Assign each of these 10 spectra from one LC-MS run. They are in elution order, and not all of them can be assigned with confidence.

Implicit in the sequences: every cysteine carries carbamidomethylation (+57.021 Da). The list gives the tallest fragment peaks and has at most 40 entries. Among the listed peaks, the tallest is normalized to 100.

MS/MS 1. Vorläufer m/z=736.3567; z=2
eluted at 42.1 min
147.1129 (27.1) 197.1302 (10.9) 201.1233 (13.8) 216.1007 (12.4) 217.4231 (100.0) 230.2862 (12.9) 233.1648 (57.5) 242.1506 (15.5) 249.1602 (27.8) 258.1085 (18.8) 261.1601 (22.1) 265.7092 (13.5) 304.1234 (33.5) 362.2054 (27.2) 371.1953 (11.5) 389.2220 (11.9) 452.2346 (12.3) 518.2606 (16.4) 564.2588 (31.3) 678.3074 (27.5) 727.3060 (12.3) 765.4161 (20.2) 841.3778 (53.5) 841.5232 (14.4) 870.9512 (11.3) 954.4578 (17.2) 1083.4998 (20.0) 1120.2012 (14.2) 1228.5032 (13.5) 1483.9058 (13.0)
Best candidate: FLQEIYNSN(+0.98)SQK [very likely, 90%]; FLQEIYN(+0.98)SNSQK [long shot, 5%]
Molecular formula: C65H98N16O23
Precursor mass error: -0.2 ppm
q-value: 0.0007
Order taken from the database: F1-L2, S8-N9, S10-Q11
Interpreted peaks (best match): 147.1129 is y1, 216.1007 is SQ internal, 233.1648 is a2, 242.1506 is LQ internal, 258.1085 is QE internal, 261.1601 is b2, 362.2054 is y3, 371.1953 is LQE internal, 389.2220 is b3, 518.2606 is b4, 564.2588 is y5, 678.3074 is y6, 841.3778 is y7, 954.4578 is y8, 1083.4998 is y9

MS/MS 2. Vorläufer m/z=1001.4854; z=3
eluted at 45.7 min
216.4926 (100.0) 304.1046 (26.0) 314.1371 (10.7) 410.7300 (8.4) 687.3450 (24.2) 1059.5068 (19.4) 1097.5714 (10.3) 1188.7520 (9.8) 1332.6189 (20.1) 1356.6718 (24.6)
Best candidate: RGSVDTAPSSSVSTPSEPLSPASSLGEERN via the M+1 peak [toss-up, 60%]
Interpreted peaks: 314.1371 is PSE internal, 687.3450 is b7, 1059.5068 is y10, 1332.6189 is b14, 1356.6718 is y13

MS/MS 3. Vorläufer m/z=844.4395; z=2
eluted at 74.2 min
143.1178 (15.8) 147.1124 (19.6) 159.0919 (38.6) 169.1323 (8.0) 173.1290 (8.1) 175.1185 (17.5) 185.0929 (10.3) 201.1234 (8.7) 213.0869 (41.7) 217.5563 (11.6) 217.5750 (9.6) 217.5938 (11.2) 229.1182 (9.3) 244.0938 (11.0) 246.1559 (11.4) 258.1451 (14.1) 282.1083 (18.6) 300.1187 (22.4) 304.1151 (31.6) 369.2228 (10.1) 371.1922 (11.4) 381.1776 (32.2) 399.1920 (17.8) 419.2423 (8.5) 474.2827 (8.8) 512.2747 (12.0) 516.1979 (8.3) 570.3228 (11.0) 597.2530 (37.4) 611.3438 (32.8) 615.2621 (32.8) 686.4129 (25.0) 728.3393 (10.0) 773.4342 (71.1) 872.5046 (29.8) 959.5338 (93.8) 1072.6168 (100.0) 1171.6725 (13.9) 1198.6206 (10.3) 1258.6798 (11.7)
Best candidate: TDPDSVISVSPAVMIR via the M+1 peak [near certain, 99%]
Molecular formula: C72H123N19O25S
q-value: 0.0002
Order taken from the database: T1-S5, S10-V13, M14-I15
Interpreted peaks: 173.1290 is IS-CO internal, 175.1185 is y1, 185.0929 is SP internal, 201.1234 is IS internal, 213.0869 is DP internal, 282.1083 is PDS-H2O internal, 300.1187 is PDS internal, 371.1922 is SVSP internal, 419.2423 is y3, 512.2747 is PDSVI internal, 516.1979 is b5, 597.2530 is b6-H2O, 615.2621 is b6, 728.3393 is b7, 773.4342 is y7, 872.5046 is y8, 959.5338 is y9, 1072.6168 is y10, 1171.6725 is y11

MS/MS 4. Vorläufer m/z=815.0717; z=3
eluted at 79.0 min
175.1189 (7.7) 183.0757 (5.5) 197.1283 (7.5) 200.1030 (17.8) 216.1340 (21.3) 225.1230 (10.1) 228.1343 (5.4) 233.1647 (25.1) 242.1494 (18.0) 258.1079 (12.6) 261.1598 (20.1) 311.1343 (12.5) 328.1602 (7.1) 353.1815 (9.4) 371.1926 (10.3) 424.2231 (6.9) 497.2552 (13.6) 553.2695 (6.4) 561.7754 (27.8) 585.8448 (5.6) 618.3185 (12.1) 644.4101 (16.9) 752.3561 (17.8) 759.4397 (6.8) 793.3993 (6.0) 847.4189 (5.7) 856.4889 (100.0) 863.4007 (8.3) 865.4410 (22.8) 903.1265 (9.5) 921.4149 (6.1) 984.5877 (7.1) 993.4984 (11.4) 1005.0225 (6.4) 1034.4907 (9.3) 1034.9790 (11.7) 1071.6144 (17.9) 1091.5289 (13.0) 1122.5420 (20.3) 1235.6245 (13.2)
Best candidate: KLHDEEIQELQAQIQEQHVQ [toss-up, 55%]
Interpreted peaks: 228.1343 is y2-H2O, 328.1602 is QAQ internal, 353.1815 is EIQ-H2O internal, 371.1926 is EIQ internal, 424.2231 is b7-H2O^2, 497.2552 is b8^2, 561.7754 is b9^2, 618.3185 is b10^2, 752.3561 is b6, 865.4410 is b7, 993.4984 is b8, 1122.5420 is b9, 1235.6245 is b10

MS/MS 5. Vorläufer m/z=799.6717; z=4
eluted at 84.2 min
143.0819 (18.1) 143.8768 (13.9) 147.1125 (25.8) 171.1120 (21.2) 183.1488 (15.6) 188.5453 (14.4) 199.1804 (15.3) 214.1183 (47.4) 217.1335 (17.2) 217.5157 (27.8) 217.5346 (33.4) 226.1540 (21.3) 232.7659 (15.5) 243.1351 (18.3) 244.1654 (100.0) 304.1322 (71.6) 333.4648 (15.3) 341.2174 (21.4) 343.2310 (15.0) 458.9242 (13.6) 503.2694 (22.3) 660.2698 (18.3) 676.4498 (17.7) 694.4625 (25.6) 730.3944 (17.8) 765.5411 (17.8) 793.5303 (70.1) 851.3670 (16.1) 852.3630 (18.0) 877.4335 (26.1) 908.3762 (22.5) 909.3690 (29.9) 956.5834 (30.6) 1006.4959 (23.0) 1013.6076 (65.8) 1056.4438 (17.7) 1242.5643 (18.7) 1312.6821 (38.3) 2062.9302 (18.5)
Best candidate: IIRPLTVYGLEDAPGGHGEVLFEQVCVPK via the M+2 peak [very likely, 85%]
Molecular formula: C145H229N37O42S
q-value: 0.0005
Order taken from the database: I1-T6, L10-L21, F22-E23, Q24-V25
Interpreted peaks: 147.1125 is y1, 171.1120 is GL internal, 199.1804 is a2, 226.1540 is y2-H2O, 243.1351 is LE internal, 244.1654 is y2, 343.2310 is y3, 503.2694 is y4, 676.4498 is b6-H2O, 694.4625 is b6, 730.3944 is y6, 793.5303 is b7, 956.5834 is b8, 1006.4959 is y8, 1013.6076 is b9

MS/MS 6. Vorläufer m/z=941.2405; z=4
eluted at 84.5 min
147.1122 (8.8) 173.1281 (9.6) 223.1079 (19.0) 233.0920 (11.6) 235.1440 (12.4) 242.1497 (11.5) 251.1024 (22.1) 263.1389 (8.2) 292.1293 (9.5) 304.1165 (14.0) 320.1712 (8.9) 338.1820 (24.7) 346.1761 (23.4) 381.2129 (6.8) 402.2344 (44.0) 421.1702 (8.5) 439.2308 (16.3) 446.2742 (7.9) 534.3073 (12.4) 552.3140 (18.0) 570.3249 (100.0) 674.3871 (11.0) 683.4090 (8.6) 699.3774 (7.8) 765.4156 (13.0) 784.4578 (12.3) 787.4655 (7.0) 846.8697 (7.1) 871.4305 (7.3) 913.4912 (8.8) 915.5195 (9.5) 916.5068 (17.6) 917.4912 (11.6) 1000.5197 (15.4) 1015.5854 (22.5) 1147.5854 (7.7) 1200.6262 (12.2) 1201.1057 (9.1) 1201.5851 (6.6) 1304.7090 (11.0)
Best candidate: YVLEDEPKEEETEQIVIIGNKPVETIGFDSVIK via the M+1 peak [toss-up, 60%]
Interpreted peaks: 147.1122 is y1, 235.1440 is a2, 263.1389 is b2, 765.4156 is y7, 915.5195 is y17^2, 1304.7090 is y12

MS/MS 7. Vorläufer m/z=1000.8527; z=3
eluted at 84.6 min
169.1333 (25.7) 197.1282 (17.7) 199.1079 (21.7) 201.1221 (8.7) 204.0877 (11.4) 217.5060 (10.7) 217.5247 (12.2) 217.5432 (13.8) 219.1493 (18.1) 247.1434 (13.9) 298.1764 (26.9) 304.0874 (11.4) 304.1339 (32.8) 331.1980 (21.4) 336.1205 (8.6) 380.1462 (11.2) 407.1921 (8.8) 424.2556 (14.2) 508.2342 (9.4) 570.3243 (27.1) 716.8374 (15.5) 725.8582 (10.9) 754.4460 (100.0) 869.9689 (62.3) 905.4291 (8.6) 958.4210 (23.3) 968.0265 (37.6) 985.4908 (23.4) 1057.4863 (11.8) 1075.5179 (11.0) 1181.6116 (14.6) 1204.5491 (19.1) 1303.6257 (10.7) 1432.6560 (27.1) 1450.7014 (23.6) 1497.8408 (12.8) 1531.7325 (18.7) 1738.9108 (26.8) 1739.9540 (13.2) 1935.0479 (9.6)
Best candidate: TPVPETNLLGNTPTIPFTSLPSRDESSK via the M+2 peak [toss-up, 60%]
Interpreted peaks: 199.1079 is b2, 298.1764 is b3, 725.8582 is y13^2, 905.4291 is y8, 1450.7014 is y13

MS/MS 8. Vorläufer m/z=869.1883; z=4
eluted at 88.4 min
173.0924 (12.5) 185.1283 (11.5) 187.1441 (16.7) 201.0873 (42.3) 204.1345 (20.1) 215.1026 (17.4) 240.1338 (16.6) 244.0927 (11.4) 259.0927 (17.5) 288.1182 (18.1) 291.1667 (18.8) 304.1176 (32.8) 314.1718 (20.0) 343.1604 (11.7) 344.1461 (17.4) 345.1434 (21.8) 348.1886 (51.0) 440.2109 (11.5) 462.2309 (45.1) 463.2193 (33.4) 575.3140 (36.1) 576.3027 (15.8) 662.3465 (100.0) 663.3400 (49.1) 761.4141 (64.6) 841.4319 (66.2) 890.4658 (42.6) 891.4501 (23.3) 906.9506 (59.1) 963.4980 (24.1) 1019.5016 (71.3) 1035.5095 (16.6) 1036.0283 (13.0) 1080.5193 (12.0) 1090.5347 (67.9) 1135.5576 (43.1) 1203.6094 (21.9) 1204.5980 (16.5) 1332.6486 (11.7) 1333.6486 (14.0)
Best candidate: TIGTKPVAHVDQFTADMLGSAELAEEVSLNGSGK via the M+1 peak [very likely, 90%]
Molecular formula: C149H242N40O53S
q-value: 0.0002
Order taken from the database: T1-D16, G19-S20, A21-E22, G33-K34
Interpreted peaks: 173.0924 is TA internal, 185.1283 is LA internal, 187.1441 is a2, 201.0873 is AE internal, 204.1345 is y2, 215.1026 is VD internal, 244.0927 is DQ internal, 259.0927 is EE internal, 288.1182 is TAD internal, 291.1667 is y3, 314.1718 is AEL internal, 343.1604 is VDQ internal, 348.1886 is y4, 462.2309 is y5, 575.3140 is y6, 662.3465 is y7, 761.4141 is y8, 841.4319 is b16^2, 890.4658 is y9, 906.9506 is b17^2, 963.4980 is b18^2, 1019.5016 is y10, 1035.5095 is b20^2, 1090.5347 is y11, 1135.5576 is b22^2, 1203.6094 is y12

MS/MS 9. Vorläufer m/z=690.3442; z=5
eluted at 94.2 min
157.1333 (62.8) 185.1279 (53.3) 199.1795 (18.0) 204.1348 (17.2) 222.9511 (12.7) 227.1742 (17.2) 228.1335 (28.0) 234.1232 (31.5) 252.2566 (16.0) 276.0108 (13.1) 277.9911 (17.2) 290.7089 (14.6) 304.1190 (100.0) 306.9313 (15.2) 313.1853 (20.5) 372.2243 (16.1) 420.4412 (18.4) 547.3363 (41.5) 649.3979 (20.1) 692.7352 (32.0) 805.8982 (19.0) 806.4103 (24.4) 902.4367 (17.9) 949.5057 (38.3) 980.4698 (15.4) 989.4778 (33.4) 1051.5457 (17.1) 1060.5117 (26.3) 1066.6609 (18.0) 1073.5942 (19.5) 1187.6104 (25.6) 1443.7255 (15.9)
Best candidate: LITHALGGEGYLNFMGNEFGHPEWLDFPRK via the M+2 peak [toss-up, 60%]
Interpreted peaks: 199.1795 is a2, 227.1742 is b2, 228.1335 is LGG internal, 547.3363 is y4, 649.3979 is b6, 949.5057 is b10, 980.4698 is y16^2, 1187.6104 is y9

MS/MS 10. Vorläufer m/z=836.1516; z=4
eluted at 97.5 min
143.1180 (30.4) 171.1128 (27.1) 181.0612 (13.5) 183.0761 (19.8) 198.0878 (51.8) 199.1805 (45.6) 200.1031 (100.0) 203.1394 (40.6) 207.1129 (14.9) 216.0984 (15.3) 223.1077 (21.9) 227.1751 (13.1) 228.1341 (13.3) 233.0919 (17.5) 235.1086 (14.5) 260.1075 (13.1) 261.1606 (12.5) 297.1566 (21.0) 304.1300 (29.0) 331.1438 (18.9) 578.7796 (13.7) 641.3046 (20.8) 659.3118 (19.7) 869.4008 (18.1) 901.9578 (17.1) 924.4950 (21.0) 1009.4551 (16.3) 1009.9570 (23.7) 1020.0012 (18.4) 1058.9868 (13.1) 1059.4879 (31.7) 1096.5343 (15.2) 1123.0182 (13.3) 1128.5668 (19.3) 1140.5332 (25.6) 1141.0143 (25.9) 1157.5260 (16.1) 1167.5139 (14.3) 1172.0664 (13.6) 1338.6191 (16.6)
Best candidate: AQMQTVPNAGHWVHSDRPQDFMAAVQSFLA via the M+2 peak [toss-up, 60%]
Interpreted peaks: 183.0761 is b2-NH3, 200.1031 is b2, 203.1394 is y2, 331.1438 is b3, 641.3046 is b6-H2O, 1338.6191 is b24^2

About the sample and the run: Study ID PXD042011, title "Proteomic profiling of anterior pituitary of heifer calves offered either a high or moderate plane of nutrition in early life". Species sampled: Bos taurus. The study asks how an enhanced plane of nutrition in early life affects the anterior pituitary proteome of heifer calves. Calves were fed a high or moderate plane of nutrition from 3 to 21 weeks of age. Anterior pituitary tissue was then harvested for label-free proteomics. Conditions of this sample: material: anterior pituitary; treatment: high plane of nutrition; time: 21 weeks of age. enzyme=trypsin. The instrument in this experiment was Q Exactive HF; ions were fragmented by HCD.